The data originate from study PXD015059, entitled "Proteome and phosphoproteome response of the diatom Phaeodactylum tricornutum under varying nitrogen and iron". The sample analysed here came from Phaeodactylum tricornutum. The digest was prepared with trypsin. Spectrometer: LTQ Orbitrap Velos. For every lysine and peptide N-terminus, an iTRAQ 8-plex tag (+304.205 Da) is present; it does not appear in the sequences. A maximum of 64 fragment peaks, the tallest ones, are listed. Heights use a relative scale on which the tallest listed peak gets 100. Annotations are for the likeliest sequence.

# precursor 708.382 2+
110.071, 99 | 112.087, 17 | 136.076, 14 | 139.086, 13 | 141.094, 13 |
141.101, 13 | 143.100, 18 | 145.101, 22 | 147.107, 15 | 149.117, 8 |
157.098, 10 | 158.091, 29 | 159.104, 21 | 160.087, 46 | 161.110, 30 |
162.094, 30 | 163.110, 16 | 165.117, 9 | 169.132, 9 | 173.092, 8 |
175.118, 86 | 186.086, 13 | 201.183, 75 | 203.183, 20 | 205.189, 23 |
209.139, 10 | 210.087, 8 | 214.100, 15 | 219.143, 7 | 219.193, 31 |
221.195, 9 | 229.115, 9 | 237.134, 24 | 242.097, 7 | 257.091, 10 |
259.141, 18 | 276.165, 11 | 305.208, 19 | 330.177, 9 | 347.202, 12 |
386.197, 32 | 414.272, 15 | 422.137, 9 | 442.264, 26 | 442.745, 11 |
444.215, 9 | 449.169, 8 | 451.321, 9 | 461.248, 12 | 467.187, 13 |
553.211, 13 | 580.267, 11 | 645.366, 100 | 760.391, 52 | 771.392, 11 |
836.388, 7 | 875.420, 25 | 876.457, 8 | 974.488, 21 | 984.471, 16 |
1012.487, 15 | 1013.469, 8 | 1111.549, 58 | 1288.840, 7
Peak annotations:
110.071 → H immonium
112.087 → R-NH3 immonium
158.091 → y1-NH3
173.092 → internal AT
175.118 → y1
186.086 → internal AN
259.141 → y2-NH3
276.165 → y2
330.177 → y3-NH3
347.202 → y3
414.272 → a1
442.264 → b1
442.745 → b5 2+
444.215 → y4-NH3
461.248 → y4
645.366 → y6
760.391 → y7
771.392 → b4
875.420 → y8
974.488 → y9
Best hit: HVDDLANATR
Conf.: high
Could also be: none in contention
Mods: only the fixed ones
Molecular formula: C52[13C]7H98N19[15N]O20
Backbone bonds with an ion: 9 of 9
Residues the ladder does not order: none